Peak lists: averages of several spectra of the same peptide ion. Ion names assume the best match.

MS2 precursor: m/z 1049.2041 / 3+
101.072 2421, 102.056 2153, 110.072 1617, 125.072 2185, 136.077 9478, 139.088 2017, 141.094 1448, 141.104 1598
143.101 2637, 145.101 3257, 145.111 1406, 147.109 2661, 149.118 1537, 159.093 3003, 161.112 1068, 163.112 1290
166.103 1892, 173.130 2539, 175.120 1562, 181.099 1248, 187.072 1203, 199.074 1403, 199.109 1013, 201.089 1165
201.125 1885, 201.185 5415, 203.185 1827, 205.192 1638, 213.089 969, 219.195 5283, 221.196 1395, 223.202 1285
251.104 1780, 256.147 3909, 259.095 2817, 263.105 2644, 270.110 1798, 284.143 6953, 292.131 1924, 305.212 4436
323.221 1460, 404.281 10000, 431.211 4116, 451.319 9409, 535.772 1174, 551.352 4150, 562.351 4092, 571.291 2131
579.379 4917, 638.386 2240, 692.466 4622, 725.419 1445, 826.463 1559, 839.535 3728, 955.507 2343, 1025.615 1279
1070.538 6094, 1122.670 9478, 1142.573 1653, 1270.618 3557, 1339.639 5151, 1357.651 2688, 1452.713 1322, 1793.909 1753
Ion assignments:
451.319 y1 +K[iTRAQ8plex]
579.379 y2 +Q
692.466 y3 +I
839.535 y4 +F
1025.615 y5 +W
1122.670 y6 +P
404.281 b1 +[iTRAQ8plex]-V
551.352 b2 +F
638.386 b3 +S
725.419 b4 +S
826.463 b5 +T
955.507 b6 +E
1070.538 b7 +D
1270.618 b9 +AE
1357.651 b10 +S
562.351 y2-NH3
1339.639 b10-H2O
1452.713 b11-H2O
173.130 internal-SI-CO
187.072 internal-DA
201.089 internal-AE
201.125 internal-SI
256.147 internal-PW-CO
263.105 internal-FD
284.143 internal-PW
292.131 internal-YQ
431.211 internal-PWF
101.072 Q immonium
102.056 E immonium
136.077 Y immonium
159.093 W immonium
305.212 intact tag
Match: [iTRAQ8plex]-VFSSTEDAESIFDYQPWFIQK[iTRAQ8plex]
Reliability: 99%
Elemental formula: C133[13C]14H213N31[15N]2O43
Monoisotopic mass: 3144.5905 Da
Share of listed intensity explained: 67%

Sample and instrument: Taxonomy: Escherichia coli. Fragmentation technique: HCD.